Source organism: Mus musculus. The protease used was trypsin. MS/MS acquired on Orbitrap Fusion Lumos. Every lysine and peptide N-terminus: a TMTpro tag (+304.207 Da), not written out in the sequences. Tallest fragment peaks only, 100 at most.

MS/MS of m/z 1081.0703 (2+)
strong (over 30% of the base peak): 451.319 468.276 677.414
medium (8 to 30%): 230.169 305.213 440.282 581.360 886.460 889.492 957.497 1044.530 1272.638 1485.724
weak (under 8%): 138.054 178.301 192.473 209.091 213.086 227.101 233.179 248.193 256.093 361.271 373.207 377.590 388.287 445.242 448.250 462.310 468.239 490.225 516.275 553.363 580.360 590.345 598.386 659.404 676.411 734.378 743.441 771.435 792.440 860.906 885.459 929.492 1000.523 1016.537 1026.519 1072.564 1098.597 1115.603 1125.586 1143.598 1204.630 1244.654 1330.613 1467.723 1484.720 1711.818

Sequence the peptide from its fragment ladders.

The precursor has m/z 1081.0703 and charge 2+, which gives a neutral mass of 2160.126 Da.

y ions read from the C-terminal end; the starting point is water plus a proton (19.018):
y1 451.319: +432.301 = K(+304.21)
y2 580.360: +129.041 = E
y3 677.414: +97.054 = P
y4 792.440: +115.026 = D
y5 889.492: +97.052 = P
y(n) 1204.630: +315.138 = possibly E + W (order not shown)
Between the last y ion and the whole peptide (MH+): 956.50 = a gap that this step does not resolve

b-ion series, N-terminus onward, starting at 1.007 (a proton):
b1 468.276: +467.269 = Y with the terminal +304.21
b2 581.360: +113.084 = L/I
b3 771.435: +190.075 = W(+3.99)
b4 886.460: +115.025 = D
b5 957.497: +71.037 = A
b6 1044.530: +87.033 = S
b7 1143.598: +99.068 = V
b8 1272.638: +129.040 = E
b10 1484.720: +212.082 = possibly D + P (order not shown)
Remaining mass between the last b ion and MH+ - H2O: 658.40 = a gap that this step does not resolve

The peptide matched here is YLW(+3.99)DASVEPDPEK; its mass is calculated as 2160.124 Da. The ladders do not distinguish L from I.

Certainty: high, 90%
Assignments: 209.091 = int. EP-H2O; 213.086 = int. PD; 227.101 = int. EP; 305.213 = cleaved tag; 440.282 = a1; 451.319 = y1; 468.276 = b1; 490.225 = int. LW(+3.99)DA; 553.363 = a2; 580.360 = y2; 581.360 = b2; 659.404 = y3-H2O; 677.414 = y3; 743.441 = a3; 771.435 = b3; 792.440 = y4; 886.460 = b4; 889.492 = y5; 957.497 = b5; 1000.523 = y6-H2O; 1016.537 = a6; 1026.519 = b6-H2O; 1044.530 = b6; 1115.603 = a7; 1125.586 = b7-H2O; 1143.598 = b7; 1204.630 = y8; 1272.638 = b8; 1484.720 = b10